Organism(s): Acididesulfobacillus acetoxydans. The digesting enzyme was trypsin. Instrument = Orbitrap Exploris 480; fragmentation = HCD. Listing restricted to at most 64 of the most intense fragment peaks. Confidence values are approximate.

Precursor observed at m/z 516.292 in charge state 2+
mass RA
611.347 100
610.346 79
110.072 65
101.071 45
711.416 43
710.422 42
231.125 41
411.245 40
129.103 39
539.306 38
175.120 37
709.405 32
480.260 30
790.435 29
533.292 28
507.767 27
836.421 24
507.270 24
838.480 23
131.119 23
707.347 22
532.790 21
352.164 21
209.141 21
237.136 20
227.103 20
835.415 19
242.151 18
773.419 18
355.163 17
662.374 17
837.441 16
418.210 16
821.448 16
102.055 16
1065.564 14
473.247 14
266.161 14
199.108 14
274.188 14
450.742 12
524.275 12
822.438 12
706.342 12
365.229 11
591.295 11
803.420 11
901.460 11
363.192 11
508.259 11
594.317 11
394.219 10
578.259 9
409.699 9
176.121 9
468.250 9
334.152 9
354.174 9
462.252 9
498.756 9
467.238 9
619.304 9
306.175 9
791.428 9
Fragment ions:
363.192: y(3)
462.252: y(4)
662.374: y(6)
790.435: y(7)
242.151: b(2)
129.103: y(1)-H2O
773.419: y(7)-NH3
901.460: y(8)-NH3
450.742: y(8)-H2O^2+
101.071: immonium Q
102.055: immonium E
Peptide call: LQQSLVESK
How sure: 0.90
Modified residues: none
Formula: C44H78N12O16
Bond coverage: 4 of 8
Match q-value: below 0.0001
Protein: CobQ/CobB/MinD/ParA nucleotide binding domain protein (DEACI_0223, A0A8S0X144)
Neutral mass: 1030.569 Da
Order not shown by the fragments: L1-Q2, S4-L5, E7-K9
Further peaks fit a co-eluting peptide: KHVDPEQVAQHVR, 3+, precursor 514.95. Ions: y(1) 175.120, b(2) 266.161, y(2) 274.188, b(3) 365.229, y(3) 411.245, b(4) 480.260, y(4) 539.306, y(5) 610.346